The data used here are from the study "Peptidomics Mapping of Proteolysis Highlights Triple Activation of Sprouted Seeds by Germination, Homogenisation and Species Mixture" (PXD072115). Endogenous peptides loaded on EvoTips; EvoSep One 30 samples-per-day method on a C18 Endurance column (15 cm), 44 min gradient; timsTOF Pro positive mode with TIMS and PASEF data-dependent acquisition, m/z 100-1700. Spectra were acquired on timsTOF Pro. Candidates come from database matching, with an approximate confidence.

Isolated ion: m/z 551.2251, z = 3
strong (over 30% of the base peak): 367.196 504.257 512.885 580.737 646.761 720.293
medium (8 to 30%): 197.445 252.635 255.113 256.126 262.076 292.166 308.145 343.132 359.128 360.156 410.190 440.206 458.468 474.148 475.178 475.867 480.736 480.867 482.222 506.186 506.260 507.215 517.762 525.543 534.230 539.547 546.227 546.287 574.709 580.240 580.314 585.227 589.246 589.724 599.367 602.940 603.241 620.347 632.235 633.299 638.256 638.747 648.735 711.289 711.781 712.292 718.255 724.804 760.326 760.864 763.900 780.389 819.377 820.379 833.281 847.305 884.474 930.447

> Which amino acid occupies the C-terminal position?
Lysine, written K.

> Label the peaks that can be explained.
252.635: y4++, 308.145: y5-H2O++, 360.156: b3, 367.196: y3, 410.190: y6++, 474.148: int DQDD, 475.178: b4, 504.257: y4, 506.186: int FDQD, 512.885: y12+++, 580.240: y9-H2O++, 580.737: y9-NH3++, 585.227: b5-H2O, 589.246: y9++, 603.241: b5, 633.299: y5, 638.256: y10-NH3++, 646.761: y10++, 711.289: y11-H2O++, 711.781: y11-NH3++, 718.255: b6, 720.293: y11++, 819.377: y6, 820.379: y6 13C, 833.281: b7

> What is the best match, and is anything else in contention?
DPFDQDDWEHYGK
Conf.: secure
Competing matches: none